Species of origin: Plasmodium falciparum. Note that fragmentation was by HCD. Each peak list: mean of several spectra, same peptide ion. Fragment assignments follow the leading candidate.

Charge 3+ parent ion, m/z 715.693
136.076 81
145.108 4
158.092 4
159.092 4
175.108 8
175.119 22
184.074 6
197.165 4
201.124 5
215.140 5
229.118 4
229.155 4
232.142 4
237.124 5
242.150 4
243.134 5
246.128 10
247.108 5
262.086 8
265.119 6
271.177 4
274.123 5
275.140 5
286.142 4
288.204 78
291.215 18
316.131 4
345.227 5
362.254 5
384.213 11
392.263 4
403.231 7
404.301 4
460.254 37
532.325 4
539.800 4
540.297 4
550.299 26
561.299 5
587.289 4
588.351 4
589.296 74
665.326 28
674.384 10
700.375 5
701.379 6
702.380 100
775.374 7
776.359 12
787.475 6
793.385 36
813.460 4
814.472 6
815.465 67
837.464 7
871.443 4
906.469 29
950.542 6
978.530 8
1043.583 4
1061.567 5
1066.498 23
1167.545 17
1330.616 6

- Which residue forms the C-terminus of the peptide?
  It is arginine (R).

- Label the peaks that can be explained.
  {"y1 +R": 175.12, "y2 +L": 288.20, "y3 +D": 403.23, "y4 +F": 550.30, "y5 +D": 665.33, "y6 +Q": 793.39, "y7 +L": 906.47, "y8 +C(cam)": 1066.50, "y9 +T": 1167.55, "y10 +Y": 1330.62, "b1 +(itraq4)-S": 232.14, "b2 +L": 345.23, "b3 +D": 460.25, "b4 +E": 589.30, "b5 +L": 702.38, "b6 +L": 815.47, "b7 +Y": 978.53, "y1-NH3": 158.09, "y2-NH3": 271.18, "y6-H2O": 775.37, "y6-NH3": 776.36, "b8-H2O": 1061.57, "a4": 561.30, "a5": 674.38, "a6": 787.48, "a7": 950.54, "internal LD-CO": 201.12, "internal EL-CO": 215.14, "internal LD": 229.12, "internal YT-CO": 237.12, "internal LQ": 242.15, "internal EL": 243.13, "internal C(cam)L-CO": 246.13, "internal YT-H2O": 247.11, "internal TC(cam)": 262.09, "internal YT": 265.12, "internal C(cam)L": 274.12, "imm. Y": 136.08, "cleaved tag": 145.11}

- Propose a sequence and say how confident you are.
  * (itraq4)-SLDELLYTC(cam)LQDFDLR, confident, 99%

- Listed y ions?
  y1, y2, y3, y4, y5, y6, y7, y8, y9 and y10.

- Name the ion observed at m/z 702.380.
  m/z 702.380: b5, the first 5 residues (SLDEL), charge 1+.

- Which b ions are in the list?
  b1, b2, b3, b4, b5, b6 and b7.